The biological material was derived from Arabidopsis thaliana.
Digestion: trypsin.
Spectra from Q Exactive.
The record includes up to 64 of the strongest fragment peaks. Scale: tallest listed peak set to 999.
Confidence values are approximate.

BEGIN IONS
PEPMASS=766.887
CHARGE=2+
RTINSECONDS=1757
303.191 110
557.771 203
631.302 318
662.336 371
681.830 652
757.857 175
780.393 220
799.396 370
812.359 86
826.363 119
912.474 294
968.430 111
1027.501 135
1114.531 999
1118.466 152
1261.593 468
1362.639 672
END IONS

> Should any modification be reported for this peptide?
No, none.

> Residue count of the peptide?
A total of 14 residues.

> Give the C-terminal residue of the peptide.
Lysine, written K.

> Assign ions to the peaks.
  662.336 y6
  799.396 y7 +H
  912.474 y8 +L
  1027.501 y9 +D
  1114.531 y10 +S
  557.771 y10++
  1261.593 y11 +F
  631.302 y11++
  1362.639 y12 +T
  681.830 y12++

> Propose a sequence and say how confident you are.
AVTFSDLHTEEGVK
Confidence: high, 99%

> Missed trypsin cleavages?
Zero.

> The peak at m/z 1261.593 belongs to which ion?
It is y11 at m/z 1261.593: the last 11 residues (FSDLHTEEGVK), charge 1+.

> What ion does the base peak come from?
Ion: y10. m/z: 1114.531. Corresponds to the last 10 residues (SDLHTEEGVK), charge 1+.